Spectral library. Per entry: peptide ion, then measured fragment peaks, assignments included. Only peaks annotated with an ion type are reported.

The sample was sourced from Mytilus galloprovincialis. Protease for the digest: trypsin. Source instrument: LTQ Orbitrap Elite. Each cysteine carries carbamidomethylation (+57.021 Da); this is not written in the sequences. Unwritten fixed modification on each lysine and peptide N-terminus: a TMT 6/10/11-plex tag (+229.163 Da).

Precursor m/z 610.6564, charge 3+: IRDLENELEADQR
102.054,14% [Imm-E]
157.109,4% [y1-18]
158.093,3% [y1-17]
175.119,20% [y1]
286.151,21% [y2-17]
303.177,100% [y2]
418.206,4% [y3]
482.327,5% [b2-17]
489.244,9% [y4]
499.357,5% [b2]
597.357,22% [b3-17]
618.285,25% [y5]
731.368,18% [y6]
839.484,14% [b5-17]
856.506,7% [b5]
860.413,8% [y7]
970.557,8% [b6]
974.449,13% [y8]
1071.598,18% [a7]
1099.593,9% [b7]
Match confidence: 0.99

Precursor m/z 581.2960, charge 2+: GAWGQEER
101.071,8% [Imm-Q]
102.055,15% [Imm-E]
159.092,22% [Imm-W]
175.119,100% [y1]
230.171,91% [tag ion]
281.133,4% [y4^2]
286.152,5% [y2-18]
287.136,12% [y2-17]
287.192,16% [b1]
304.162,49% [y2]
315.131,8% [internal GQE]
330.234,26% [a2]
358.230,45% [b2]
433.206,6% [y3]
516.314,21% [a3]
544.309,43% [b3]
573.336,6% [a4]
601.331,62% [b4]
618.286,18% [y5]
729.390,54% [b5]
787.337,7% [y6-17]
804.359,30% [y6]
830.437,17% [a6]
858.432,39% [b6]
1161.587,24% [prec]
Match confidence: 0.99